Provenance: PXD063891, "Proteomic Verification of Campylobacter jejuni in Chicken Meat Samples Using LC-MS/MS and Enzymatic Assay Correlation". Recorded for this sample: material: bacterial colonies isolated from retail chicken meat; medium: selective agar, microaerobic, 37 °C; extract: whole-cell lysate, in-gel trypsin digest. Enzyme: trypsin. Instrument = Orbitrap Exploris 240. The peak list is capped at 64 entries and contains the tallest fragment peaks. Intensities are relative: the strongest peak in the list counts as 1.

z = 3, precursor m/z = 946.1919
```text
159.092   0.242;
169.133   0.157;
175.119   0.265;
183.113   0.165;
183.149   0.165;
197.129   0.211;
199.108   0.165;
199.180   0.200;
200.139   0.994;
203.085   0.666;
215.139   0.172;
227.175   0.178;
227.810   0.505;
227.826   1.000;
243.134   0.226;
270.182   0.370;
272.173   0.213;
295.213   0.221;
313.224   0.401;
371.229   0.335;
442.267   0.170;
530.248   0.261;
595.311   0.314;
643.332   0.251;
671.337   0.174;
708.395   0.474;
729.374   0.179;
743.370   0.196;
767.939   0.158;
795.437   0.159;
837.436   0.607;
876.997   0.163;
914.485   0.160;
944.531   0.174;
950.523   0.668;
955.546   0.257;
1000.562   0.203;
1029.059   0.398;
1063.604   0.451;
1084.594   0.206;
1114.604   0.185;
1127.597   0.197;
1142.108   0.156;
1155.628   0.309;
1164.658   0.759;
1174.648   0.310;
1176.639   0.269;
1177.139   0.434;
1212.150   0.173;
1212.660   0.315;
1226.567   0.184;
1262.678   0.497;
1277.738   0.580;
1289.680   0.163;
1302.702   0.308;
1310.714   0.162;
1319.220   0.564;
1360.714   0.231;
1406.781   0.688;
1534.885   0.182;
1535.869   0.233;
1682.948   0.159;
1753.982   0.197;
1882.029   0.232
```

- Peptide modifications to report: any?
  No.

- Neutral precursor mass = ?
  Mass (neutral) 2835.554 Da, computed as (m/z − 1.00728) × 3.

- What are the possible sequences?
  * AKLTADELIEAFKELTLIELSDFVK | 99%

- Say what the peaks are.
  183.11 = b2-NH3, 197.13 = y3++, 199.18 = int LI-CO, 200.14 = b2, 215.14 = int LT, 227.18 = int LI, 243.13 = int EL, 295.21 = b3-H2O, 313.22 = b3, 371.23 = int KEL, 595.31 = y5, 643.33 = b12-NH3++, 708.40 = y6, 729.37 = b7, 767.94 = y13++, 837.44 = y7, 877.00 = y15++, 950.52 = y8, 955.55 = b9, 1000.56 = b18++, 1063.60 = y9, 1084.59 = b10, 1155.63 = b11, 1164.66 = y10, 1176.64 = y20++, 1177.14 = y20++ M+1, 1212.15 = y21++, 1212.66 = y21++ M+1, 1262.68 = y22++, 1277.74 = y11, 1302.70 = b12, 1310.71 = y23-NH3++, 1319.22 = y23++, 1406.78 = y12, 1534.89 = y13, 1882.03 = y16